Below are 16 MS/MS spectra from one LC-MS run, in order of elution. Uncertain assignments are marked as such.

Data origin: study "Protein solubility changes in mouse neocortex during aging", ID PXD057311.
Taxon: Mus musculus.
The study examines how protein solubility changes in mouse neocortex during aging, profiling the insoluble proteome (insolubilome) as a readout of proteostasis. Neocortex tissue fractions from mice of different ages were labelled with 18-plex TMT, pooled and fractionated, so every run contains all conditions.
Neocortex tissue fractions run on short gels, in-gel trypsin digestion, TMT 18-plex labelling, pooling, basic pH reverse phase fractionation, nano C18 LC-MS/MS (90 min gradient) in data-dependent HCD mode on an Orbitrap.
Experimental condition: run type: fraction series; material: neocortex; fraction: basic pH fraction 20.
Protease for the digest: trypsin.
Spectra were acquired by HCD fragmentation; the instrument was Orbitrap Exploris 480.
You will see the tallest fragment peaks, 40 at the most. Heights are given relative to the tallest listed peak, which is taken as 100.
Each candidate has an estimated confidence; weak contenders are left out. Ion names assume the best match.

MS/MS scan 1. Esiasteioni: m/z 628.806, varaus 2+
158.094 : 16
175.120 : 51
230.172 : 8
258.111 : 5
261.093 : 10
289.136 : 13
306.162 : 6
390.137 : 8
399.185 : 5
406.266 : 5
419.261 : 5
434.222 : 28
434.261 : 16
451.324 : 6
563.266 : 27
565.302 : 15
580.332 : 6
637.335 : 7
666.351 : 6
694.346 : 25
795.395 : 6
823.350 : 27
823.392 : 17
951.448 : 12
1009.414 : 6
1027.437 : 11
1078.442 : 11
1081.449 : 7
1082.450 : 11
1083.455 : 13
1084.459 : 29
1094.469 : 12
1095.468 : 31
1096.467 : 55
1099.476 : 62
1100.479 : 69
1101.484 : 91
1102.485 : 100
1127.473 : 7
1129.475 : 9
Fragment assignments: y_1-NH3 158.094, y_1 175.120, y_2-NH3 289.136, y_2 306.162, int MEE 390.137, a_1 406.266, y_3 434.222, b_1 434.261, y_4 563.266, b_2 565.302, a_3 666.351, b_3 694.346, a_4 795.395, y_6 823.350, b_4 823.392, b_5 951.448
Rank 1: [+304.2071]-EMEEQMR [0.99]
PTMs: a TMTpro tag on the N-terminus
Monoisotopic mass: 1255.5861 Da
Share of listed intensity explained: 33%
Residues whose order the peaks leave open: none

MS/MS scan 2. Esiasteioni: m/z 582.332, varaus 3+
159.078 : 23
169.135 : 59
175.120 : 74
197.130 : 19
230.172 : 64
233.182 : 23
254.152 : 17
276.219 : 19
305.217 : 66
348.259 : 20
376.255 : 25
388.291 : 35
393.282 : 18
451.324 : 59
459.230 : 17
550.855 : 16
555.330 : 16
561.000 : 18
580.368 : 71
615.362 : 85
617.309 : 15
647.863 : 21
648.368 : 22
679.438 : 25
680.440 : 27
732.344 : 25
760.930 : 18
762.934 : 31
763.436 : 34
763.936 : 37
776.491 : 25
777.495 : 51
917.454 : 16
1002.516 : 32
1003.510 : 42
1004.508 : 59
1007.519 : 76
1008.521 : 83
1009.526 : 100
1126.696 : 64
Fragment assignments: y_1 175.120, tag ion 305.217, y_5 615.362
Rank 1: [+304.2071]-MM[+15.9949]K[+304.2071]DNNLVR [0.50]; [+304.2071]-M[+15.9949]MK[+304.2071]DNNLVR [0.40]

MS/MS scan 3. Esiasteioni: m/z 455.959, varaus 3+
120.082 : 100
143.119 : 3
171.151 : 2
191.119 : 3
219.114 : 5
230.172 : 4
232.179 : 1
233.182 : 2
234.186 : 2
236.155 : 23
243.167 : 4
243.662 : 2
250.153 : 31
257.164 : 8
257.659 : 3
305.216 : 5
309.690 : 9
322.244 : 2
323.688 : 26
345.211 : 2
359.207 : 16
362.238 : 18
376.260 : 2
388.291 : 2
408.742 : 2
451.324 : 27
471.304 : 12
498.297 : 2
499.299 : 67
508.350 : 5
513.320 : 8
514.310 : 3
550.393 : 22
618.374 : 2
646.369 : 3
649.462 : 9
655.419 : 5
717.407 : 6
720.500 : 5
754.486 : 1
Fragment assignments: imm. F 120.082, int FA-CO 191.119, int FA 219.114, b_2(2+) 250.153, tag ion 305.216, b_3(2+) 323.688, b_4(2+) 359.207, b_1 362.238, b_5(2+) 408.742, y_1 451.324, a_2 471.304, b_2 499.299, y_2 550.393, a_3 618.374, b_3 646.369, y_3 649.462, b_4 717.407, y_4 720.500
Rank 1: [+304.2071]-GHFAVVK[+304.2071] [0.99]
PTMs: a TMTpro tag on the N-terminus and a TMTpro tag on K7
Monoisotopic mass: 1364.8426 Da
Share of listed intensity explained: 79%
Residues whose order the peaks leave open: none

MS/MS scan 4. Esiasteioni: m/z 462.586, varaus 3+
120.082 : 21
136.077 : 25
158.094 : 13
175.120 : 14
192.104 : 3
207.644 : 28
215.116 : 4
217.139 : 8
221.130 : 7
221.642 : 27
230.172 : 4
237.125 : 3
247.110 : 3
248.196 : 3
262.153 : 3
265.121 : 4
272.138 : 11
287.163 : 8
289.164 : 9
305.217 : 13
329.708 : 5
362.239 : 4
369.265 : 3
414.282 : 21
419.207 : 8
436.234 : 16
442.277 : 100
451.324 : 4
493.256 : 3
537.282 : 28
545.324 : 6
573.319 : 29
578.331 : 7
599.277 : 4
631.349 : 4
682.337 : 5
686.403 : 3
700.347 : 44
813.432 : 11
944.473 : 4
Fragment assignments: imm. F 120.082, imm. Y 136.077, y_1-NH3 158.094, y_1 175.120, y_2-NH3 215.116, b_1(2+) 221.642, int YT-CO 237.125, int YT-H2O 247.110, int YT 265.121, y_3-NH3 272.138, b_2(2+) 287.163, y_3 289.164, tag ion 305.217, a_1 414.282, y_4-NH3 419.207, y_4 436.234, b_1 442.277, y_5 537.282, a_2 545.324, b_2 573.319, y_6-H2O 682.337, b_3 686.403, y_6 700.347, y_7 813.432, y_8 944.473
Rank 1: [+304.2071]-HMIYTFGGR [0.99]
PTMs: a TMTpro tag on the N-terminus
Monoisotopic mass: 1384.7246 Da
Share of listed intensity explained: 83%
Residues whose order the peaks leave open: none

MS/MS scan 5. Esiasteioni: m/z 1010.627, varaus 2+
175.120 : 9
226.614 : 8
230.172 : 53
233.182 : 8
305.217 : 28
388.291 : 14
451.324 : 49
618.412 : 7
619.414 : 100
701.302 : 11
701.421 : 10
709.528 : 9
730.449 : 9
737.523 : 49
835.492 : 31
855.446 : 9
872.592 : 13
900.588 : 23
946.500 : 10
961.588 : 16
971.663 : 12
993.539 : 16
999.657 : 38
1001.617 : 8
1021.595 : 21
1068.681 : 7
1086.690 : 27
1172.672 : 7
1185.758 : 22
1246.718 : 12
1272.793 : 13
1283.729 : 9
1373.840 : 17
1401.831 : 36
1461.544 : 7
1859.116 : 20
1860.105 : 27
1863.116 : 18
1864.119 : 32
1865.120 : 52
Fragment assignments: tag ion 305.217, y_1 451.324, y_3 619.414, b_7(2+) 701.421, a_1 709.528, y_4-H2O 730.449, b_1 737.523, y_5 835.492, a_2 872.592, b_2 900.588, a_3 971.663, b_3 999.657, prec-H2O(2+) 1001.617, y_7 1021.595, b_4-H2O 1068.681, b_4 1086.690, b_5 1185.758, b_6 1272.793, y_9 1283.729, a_7 1373.840, b_7 1401.831
Rank 1: [+304.2071]-K[+304.2071]YVSVSEPAK[+304.2071] [0.99]
PTMs: a TMTpro tag on the N-terminus, a TMTpro tag on K1 and a TMTpro tag on K10
Monoisotopic mass: 2019.2186 Da
Share of listed intensity explained: 61%
Residues whose order the peaks leave open: P8-A9

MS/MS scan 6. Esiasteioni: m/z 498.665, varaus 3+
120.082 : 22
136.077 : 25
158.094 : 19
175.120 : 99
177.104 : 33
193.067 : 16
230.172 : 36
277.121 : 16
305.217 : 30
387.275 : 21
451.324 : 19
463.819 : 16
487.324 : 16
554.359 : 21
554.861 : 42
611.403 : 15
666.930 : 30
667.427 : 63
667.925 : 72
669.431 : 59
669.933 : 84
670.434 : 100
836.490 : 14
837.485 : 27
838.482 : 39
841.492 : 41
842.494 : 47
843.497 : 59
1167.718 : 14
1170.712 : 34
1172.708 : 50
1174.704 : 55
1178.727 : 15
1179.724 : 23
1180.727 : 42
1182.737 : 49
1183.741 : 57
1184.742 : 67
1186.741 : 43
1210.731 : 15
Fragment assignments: y_1-NH3 158.094, y_1 175.120, tag ion 305.217, y_3 387.275, b_4(2+) 554.359
Rank 1: [+304.2071]-K[+304.2071]QLEVIR [0.40]; [+304.2071]-K[+304.2071]LQELVR [0.10]; [+304.2071]-K[+304.2071]LEQVLR [0.05]

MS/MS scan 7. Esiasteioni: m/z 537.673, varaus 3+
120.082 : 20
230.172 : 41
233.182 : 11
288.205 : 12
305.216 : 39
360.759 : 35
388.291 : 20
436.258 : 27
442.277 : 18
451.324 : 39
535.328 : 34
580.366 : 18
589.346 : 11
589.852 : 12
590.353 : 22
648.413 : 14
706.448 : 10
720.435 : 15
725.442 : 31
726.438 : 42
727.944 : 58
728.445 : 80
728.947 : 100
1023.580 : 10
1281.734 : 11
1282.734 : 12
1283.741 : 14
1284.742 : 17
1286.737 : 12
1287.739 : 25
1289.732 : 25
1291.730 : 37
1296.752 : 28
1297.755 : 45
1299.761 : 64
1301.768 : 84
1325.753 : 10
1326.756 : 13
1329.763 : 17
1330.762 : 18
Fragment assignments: tag ion 305.216, b_1 436.258, y_1 451.324, b_2 535.328, y_2 580.366, b_3 648.413
Rank 1: [+304.2071]-MVINRLEK[+304.2071] [0.90]
PTMs: a TMTpro tag on the N-terminus and a TMTpro tag on K8
Monoisotopic mass: 1609.9835 Da
Share of listed intensity explained: 15%
Residues whose order the peaks leave open: N4-L6

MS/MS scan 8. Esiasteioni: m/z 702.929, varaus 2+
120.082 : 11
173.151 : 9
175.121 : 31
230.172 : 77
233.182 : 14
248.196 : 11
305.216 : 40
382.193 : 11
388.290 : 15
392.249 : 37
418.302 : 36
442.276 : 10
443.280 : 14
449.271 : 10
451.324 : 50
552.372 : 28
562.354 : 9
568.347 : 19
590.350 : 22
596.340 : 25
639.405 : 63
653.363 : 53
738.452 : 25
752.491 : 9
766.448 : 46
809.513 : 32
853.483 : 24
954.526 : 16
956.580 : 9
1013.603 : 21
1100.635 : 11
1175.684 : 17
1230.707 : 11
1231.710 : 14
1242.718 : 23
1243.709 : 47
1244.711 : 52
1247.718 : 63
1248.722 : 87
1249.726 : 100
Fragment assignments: imm. F 120.082, tag ion 305.216, b_1 392.249, b_2 449.271, y_1 451.324, y_2 552.372, a_3 568.347, b_3 596.340, y_3 639.405, b_4 653.363, a_5 738.452, y_4 752.491, b_5 766.448, y_5 809.513, b_6 853.483, b_7 954.526, y_6 956.580, y_7 1013.603
Rank 1: [+304.2071]-SGFGISTK[+304.2071] [0.99]
PTMs: a TMTpro tag on the N-terminus and a TMTpro tag on K8
Monoisotopic mass: 1403.8270 Da
Share of listed intensity explained: 43%
Residues whose order the peaks leave open: none

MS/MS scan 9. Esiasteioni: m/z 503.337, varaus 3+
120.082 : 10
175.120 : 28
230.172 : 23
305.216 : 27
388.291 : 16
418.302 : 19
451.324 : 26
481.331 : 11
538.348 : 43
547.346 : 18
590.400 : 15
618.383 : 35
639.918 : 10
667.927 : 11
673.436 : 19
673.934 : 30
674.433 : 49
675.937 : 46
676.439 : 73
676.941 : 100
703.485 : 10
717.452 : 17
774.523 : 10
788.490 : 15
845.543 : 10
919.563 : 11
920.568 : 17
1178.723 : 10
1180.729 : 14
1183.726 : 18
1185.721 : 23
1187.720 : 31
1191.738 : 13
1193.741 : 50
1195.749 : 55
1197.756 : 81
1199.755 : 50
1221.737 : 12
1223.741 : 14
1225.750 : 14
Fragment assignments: tag ion 305.216, b_1 418.302, y_1 451.324, y_6(2+) 481.331, b_2 547.346, y_2-NH3 590.400, b_3 618.383, y_3-NH3 703.485, b_4 717.452, y_4-NH3 774.523, b_5 788.490
Rank 1: [+304.2071]-LEAVALRK[+304.2071] [0.99]
PTMs: a TMTpro tag on the N-terminus and a TMTpro tag on K8
Monoisotopic mass: 1506.9743 Da
Share of listed intensity explained: 19%
Residues whose order the peaks leave open: L6-R7

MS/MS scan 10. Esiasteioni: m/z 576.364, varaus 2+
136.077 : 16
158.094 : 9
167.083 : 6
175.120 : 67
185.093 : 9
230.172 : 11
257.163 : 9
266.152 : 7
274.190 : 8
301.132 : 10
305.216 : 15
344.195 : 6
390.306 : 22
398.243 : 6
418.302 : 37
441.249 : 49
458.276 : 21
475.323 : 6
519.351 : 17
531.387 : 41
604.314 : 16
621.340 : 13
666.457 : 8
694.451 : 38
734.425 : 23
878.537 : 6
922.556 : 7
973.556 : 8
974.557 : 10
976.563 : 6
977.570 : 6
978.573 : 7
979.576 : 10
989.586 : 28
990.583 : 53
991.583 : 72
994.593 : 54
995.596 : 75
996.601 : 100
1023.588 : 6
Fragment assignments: imm. Y 136.077, y_1-NH3 158.094, int PS-H2O 167.083, y_1 175.120, int PS 185.093, y_2-NH3 257.163, y_2 274.190, tag ion 305.216, y_3-NH3 344.195, a_1 390.306, b_1 418.302, y_4-NH3 441.249, y_4 458.276, b_2 531.387, y_5-NH3 604.314, y_5 621.340, a_3 666.457, b_3 694.451, y_6 734.425, b_5 878.537
Rank 1: [+304.2071]-ILYPSVR [0.95]
PTMs: a TMTpro tag on the N-terminus
Monoisotopic mass: 1150.7035 Da
Share of listed intensity explained: 46%
Residues whose order the peaks leave open: P4-S5

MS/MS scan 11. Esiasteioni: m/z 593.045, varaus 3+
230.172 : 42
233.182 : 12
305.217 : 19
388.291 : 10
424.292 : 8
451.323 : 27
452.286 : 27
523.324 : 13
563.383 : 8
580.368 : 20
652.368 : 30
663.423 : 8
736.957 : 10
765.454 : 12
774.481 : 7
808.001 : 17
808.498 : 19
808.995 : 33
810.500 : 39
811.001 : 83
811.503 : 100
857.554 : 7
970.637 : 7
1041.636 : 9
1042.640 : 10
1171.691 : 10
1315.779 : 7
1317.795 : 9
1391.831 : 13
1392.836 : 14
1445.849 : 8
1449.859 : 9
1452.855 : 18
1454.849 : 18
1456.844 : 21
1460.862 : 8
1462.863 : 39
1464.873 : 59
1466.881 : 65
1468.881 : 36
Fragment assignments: tag ion 305.217, a_1 424.292, y_1 451.323, b_1 452.286, b_2 523.324, y_4(2+) 563.383, y_2 580.368, b_3 652.368, y_6(2+) 663.423, b_4 765.454
Rank 1: [+304.2071]-FAELK[+304.2071]EK[+304.2071] [0.99]
PTMs: a TMTpro tag on the N-terminus, a TMTpro tag on K5 and a TMTpro tag on K7
Monoisotopic mass: 1776.0967 Da
Share of listed intensity explained: 19%
Residues whose order the peaks leave open: none

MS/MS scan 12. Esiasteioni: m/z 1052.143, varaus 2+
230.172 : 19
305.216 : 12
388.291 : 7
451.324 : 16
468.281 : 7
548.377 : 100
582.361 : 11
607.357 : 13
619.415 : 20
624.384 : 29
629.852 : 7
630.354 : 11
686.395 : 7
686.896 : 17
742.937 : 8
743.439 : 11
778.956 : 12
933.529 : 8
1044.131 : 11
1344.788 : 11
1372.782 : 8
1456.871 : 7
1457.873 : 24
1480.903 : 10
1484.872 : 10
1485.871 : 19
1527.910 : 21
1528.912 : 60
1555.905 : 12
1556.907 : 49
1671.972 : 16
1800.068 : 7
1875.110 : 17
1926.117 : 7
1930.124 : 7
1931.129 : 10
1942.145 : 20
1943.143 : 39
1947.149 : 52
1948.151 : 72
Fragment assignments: tag ion 305.216, y_1 451.324, b_1 468.281, y_2 548.377, b_2-NH3 607.357, y_3 619.415, b_2 624.384, b_8(2+) 629.852, b_9(2+) 686.395, b_10(2+) 742.937, b_10(2+) iso1 743.439, a_10 1456.871, b_10 1484.872, a_11 1527.910, b_11 1555.905
Rank 1: [+304.2071]-YRPPPQTNLLAPK[+304.2071] [0.99]
PTMs: a TMTpro tag on the N-terminus and a TMTpro tag on K13
Monoisotopic mass: 2102.2497 Da
Share of listed intensity explained: 35%
Residues whose order the peaks leave open: P3-N8

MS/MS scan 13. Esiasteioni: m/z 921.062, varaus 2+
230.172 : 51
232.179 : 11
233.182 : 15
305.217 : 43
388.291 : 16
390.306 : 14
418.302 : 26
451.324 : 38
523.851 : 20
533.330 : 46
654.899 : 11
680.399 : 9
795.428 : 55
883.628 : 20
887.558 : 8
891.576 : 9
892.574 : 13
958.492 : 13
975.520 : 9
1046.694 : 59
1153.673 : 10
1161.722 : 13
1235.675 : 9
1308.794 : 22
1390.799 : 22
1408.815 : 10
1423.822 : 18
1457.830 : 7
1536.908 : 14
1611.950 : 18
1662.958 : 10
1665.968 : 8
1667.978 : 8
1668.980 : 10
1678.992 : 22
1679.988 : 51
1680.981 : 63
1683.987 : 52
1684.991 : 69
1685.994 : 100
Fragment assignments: tag ion 305.217, a_1 390.306, b_1 418.302, y_1 451.324, b_2 533.330, y_5(2+) 654.899, b_3 680.399, b_4 795.428, y_2 883.628, b_5 958.492, y_3 1046.694, y_4 1161.722, y_5 1308.794, b_6 1390.799, y_6 1423.822
Rank 1: [+304.2071]-LDFDYK[+304.2071]K[+304.2071] [0.99]
PTMs: a TMTpro tag on the N-terminus, a TMTpro tag on K6 and a TMTpro tag on K7
Monoisotopic mass: 1840.0916 Da
Share of listed intensity explained: 40%
Residues whose order the peaks leave open: none

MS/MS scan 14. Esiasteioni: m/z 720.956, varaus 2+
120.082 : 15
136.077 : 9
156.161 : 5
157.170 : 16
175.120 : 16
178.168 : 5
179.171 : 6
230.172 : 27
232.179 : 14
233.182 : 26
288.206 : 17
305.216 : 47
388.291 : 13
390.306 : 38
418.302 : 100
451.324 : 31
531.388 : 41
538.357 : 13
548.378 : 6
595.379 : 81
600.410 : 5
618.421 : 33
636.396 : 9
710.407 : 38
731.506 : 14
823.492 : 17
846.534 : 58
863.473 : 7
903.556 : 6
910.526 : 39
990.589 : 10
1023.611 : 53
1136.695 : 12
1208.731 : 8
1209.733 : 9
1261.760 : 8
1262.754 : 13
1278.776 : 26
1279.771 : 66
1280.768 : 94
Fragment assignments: tag ion 305.216, a_1 390.306, b_1 418.302, y_1 451.324, b_2 531.388, y_2 538.357, y_3 595.379, b_3-H2O 600.410, b_3 618.421, y_4 710.407, b_4 731.506, y_5 823.492, b_5 846.534, b_6 903.556, y_6 910.526, b_7 990.589, y_7 1023.611
Rank 1: [+304.2071]-IISLDGSK[+304.2071] [0.99]
PTMs: a TMTpro tag on the N-terminus and a TMTpro tag on K8
Monoisotopic mass: 1439.8845 Da
Share of listed intensity explained: 59%
Residues whose order the peaks leave open: none

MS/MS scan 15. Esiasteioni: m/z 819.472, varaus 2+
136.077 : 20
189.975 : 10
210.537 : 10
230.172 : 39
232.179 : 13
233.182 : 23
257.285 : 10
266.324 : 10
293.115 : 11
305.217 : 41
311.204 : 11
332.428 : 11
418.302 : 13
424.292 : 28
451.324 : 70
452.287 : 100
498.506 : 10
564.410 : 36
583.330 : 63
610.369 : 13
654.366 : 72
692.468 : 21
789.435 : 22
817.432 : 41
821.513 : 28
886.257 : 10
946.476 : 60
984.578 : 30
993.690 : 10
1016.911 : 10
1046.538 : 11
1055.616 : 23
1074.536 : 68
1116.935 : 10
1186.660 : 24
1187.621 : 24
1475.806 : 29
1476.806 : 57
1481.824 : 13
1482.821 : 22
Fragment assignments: imm. Y 136.077, int YE 293.115, tag ion 305.217, a_1 424.292, y_1 451.324, b_1 452.287, y_2 564.410, b_2 583.330, b_3 654.366, y_3 692.468, a_4 789.435, b_4 817.432, y_4 821.513, b_5 946.476, y_5 984.578, a_6 1046.538, y_6 1055.616, b_6 1074.536, y_7 1186.660, b_7 1187.621
Rank 1: [+304.2071]-FMAYEQIK[+304.2071] [0.99]
PTMs: a TMTpro tag on the N-terminus and a TMTpro tag on K8
Monoisotopic mass: 1636.9144 Da
Share of listed intensity explained: 70%
Residues whose order the peaks leave open: none

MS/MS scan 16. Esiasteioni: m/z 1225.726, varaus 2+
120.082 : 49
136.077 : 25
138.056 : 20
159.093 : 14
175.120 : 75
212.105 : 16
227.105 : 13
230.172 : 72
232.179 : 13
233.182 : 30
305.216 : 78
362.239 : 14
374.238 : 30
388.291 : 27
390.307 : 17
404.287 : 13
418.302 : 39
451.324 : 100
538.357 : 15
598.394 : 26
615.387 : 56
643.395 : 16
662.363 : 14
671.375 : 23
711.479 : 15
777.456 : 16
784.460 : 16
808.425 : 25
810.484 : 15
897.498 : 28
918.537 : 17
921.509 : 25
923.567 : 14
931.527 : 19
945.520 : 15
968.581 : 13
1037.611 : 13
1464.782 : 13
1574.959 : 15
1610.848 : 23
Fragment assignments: imm. Y 136.077, y_1 175.120, tag ion 305.216, b_1 362.239, y_5 615.387, b_3 662.363, b_11(2+) 918.537, y_11 1574.959
Rank 1: [+304.2071]-GHYTIGK[+304.2071]EIIDLVLDR [0.90]
PTMs: a TMTpro tag on the N-terminus and a TMTpro tag on K7
Monoisotopic mass: 2449.4190 Da
Share of listed intensity explained: 27%
Residues whose order the peaks leave open: H2-Y3, T4-I5, G6-D11, L12-D15